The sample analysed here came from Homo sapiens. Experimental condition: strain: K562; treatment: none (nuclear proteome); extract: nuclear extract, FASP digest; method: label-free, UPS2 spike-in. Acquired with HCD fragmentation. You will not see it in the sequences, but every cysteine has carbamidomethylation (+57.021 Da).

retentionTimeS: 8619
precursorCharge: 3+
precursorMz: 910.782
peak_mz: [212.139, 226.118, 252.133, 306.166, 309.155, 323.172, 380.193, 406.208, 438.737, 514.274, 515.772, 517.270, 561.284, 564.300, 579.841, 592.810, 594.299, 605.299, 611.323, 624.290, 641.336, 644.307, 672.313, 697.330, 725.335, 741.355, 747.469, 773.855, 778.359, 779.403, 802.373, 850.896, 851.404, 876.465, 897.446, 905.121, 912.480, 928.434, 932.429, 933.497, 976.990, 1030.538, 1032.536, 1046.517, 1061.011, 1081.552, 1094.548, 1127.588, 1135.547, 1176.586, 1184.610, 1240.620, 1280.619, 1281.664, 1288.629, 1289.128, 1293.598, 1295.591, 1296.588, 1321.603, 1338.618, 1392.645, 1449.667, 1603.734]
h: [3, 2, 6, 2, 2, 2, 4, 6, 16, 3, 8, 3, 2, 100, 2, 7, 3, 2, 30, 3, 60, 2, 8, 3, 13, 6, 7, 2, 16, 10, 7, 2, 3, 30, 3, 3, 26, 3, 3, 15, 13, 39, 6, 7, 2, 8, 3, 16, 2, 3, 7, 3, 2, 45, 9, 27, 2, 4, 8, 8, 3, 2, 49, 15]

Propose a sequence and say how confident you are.
GPPQGGFHPPYWQPGPPGPPAPPQNR
Match probability: 99%

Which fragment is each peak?
internal PQ	226.118
b_3	252.133
y_5^2	306.166
internal GPPG	309.155
internal PPQ	323.172
b_4	380.193
internal PGPPG	406.208
y_8^2	438.737
y_4	514.274
y_10^2	515.772
y_11^2	564.300
y_12^2	592.810
y_5-NH3	594.299
internal PAPPQN	605.299
y_5	611.323
internal PQGGFH	624.290
y_13^2	641.336
internal PPYWQ	672.313
b_13^2	725.335
b_14^2	773.855
b_8	778.359
y_7	779.403
b_15^2	802.373
b_16^2	850.896
b_16^2 isotope	851.404
y_8	876.465
y_9	933.497
y_18^2	976.990
y_10	1030.538
y_11	1127.588
y_12	1184.610
y_13	1281.664
y_24^2	1288.629
y_24^2 isotope	1289.128
b_12	1321.603
b_13	1449.667
b_15	1603.734

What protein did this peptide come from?
Arginine/serine-rich protein PNISR (PNISR, Q8TF01), residues 173 to 198.

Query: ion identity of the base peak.
m/z 564.300: y_11^2, the last 11 residues (PPGPPAPPQNR), charge 2+.

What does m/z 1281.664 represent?
m/z 1281.664 corresponds to y_13, i.e. the last 13 residues (PGPPGPPAPPQNR), charge 1+.

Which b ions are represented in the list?
b3, b4, b8, b12, b13, b14, b15 and b16.